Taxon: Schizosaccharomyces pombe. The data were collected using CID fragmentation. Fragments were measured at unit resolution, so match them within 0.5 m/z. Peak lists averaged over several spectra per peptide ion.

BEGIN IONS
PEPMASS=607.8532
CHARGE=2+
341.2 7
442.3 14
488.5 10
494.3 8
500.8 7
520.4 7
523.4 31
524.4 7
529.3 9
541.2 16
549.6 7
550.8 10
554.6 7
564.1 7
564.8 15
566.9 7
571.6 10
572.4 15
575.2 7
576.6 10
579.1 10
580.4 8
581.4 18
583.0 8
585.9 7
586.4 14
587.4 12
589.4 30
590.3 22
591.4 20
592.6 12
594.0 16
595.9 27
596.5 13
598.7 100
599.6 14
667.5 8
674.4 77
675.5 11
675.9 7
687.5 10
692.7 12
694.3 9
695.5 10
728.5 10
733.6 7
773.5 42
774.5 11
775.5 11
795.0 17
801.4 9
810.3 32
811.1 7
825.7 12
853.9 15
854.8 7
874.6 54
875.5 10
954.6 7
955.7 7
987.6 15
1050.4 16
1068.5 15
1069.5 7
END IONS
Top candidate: GGILTVADDLLK (99%)
Mods: none; Molecular formula: C54H95N13O18; Monoisotopic mass: 1213.6918 Da; Source protein: Stress response protein nst1 (nst1, Q09863); Residues: 463-474; Protein's organism: Schizosaccharomyces pombe; Residues whose order the peaks leave open: G1-I3, A7-L11
Interpreted peaks: [(674.4, "y6"), (773.5, "y7"), (874.6, "y8"), (987.6, "y9"), (494.3, "y9^2+"), (341.2, "b4"), (442.3, "b5"), (1068.5, "b11"), (523.4, "b6-18"), (598.7, "precursor-18^2+"), (524.4, "b6-18 M+1"), (675.5, "y6 M+1"), (774.5, "y7 M+1"), (875.5, "y8 M+1"), (1069.5, "b11 M+1")]